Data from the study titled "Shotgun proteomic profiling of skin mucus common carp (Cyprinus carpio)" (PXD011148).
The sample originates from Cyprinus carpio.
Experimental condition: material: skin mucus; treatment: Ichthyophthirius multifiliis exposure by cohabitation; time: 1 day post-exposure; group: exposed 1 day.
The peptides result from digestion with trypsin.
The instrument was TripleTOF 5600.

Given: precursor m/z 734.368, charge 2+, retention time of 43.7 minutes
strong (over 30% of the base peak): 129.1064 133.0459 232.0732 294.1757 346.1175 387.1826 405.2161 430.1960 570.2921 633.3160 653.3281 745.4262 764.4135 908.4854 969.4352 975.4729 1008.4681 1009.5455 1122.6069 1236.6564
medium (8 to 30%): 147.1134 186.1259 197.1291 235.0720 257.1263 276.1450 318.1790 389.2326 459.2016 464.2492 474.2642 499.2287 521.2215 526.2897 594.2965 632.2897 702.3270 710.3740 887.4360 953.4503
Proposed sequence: C(cam)ANLTYLNLSGNK
Confidence in the match: 0.99
PTMs: carbamidomethylation on C1
Molecular formula: C62H102N18O21S
Theoretical neutral mass: 1466.7188 Da
Matched intensity: 40%
Bond coverage: 8 of 12
Neutral mass: 1466.721 Da
Order not shown by the fragments: C1-A2, L7-L9, G11-N12
Fragment annotation: 147.1134 is y1 | 318.1790 is y3 | 405.2161 is y4 | 745.4262 is y7 | 908.4854 is y8 | 1009.5455 is y9 | 1122.6069 is y10 | 1236.6564 is y11 | 232.0732 is b2 | 346.1175 is b3 | 459.2016 is b4